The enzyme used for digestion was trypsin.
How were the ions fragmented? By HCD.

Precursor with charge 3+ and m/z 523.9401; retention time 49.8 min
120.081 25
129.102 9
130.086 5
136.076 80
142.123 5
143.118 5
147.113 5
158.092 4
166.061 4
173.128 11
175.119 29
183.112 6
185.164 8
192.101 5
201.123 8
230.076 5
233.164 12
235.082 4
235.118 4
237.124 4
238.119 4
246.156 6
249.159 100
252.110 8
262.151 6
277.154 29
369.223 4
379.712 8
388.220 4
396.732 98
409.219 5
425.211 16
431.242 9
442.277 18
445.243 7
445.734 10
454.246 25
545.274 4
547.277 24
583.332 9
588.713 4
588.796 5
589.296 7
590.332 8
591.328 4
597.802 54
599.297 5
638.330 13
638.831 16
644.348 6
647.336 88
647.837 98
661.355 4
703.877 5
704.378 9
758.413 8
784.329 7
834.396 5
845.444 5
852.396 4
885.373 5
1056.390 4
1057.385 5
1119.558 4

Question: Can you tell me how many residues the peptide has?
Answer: It contains 14 residues.

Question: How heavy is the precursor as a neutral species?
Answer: The calculation (m/z − 1.00728) × 3 returns 1568.798 Da.

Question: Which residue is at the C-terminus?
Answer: The residue is arginine (R).

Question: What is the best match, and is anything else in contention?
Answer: YIVTGEN[Deamidated]GHRPAVR
Conf.: confident, 99%

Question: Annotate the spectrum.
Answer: 136.076 [Imm-Y]; 158.092 [y1-NH3+]; 173.128 [internal VT-CO]; 175.119 [y1+]; 183.112 [internal VT-H2O]; 201.123 [internal VT]; 249.159 [a2+]; 277.154 [b2+]; 388.220 [y7-NH3++]; 396.732 [y7++]; 442.277 [y4+]; 445.734 [y8-NH3++]; 454.246 [y8++]; 547.277 [y10++]; 588.796 [y11-H2O++]; 589.296 [y11-H2O++ iso1]; 597.802 [y11++]; 638.330 [y12-H2O++]; 638.831 [y12-H2O++ iso1]; 647.336 [y12++]; 647.837 [y12++ iso1]; 703.877 [y13++]; 704.378 [y13++ iso1]

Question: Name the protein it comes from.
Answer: WD repeat-containing protein 62 (WDR62, O43379), residues 125 to 138.

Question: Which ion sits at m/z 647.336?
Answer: m/z 647.336 corresponds to y12++, i.e. the last 12 residues (VTGENGHRPAVR), charge 2+.

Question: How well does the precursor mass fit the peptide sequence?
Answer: The computed m/z is 523.9426; the error is therefore -4.8 ppm.